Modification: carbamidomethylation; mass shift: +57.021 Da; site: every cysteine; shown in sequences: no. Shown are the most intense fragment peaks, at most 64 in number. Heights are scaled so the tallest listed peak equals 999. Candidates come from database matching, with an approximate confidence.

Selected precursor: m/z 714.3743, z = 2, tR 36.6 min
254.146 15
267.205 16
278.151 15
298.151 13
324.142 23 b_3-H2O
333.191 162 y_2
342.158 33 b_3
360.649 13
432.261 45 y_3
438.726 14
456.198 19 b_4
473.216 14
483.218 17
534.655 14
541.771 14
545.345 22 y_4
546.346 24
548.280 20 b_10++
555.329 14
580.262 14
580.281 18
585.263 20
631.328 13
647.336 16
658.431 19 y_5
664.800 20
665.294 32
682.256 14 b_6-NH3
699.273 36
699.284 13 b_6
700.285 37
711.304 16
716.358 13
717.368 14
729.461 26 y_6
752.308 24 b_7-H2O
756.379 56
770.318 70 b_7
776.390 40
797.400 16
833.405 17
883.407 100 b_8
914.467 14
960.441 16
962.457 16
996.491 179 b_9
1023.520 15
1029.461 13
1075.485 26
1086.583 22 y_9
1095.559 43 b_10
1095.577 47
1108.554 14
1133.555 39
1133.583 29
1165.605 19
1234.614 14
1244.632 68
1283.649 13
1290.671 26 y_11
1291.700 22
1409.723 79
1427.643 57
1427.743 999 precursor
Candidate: HGFNNEAILVWK [0.99]
Chemical formula: C67H98N18O17
Monoisotopic mass: 1426.7357 Da
Precursor mass error: -1.2 ppm
Explained intensity: 64%
Protein match: Polyisoprenylphosphate hexose-1-phosphotransferase hfsE (hfsE, A0A0H3CAU6)
Taxon: Caulobacter vibrioides

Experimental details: Species sampled: Caulobacter vibrioides NA1000. Conditions of this sample: strain: NA1000; material: whole cells. Cleaved with trypsin. Source instrument: timsTOF Pro.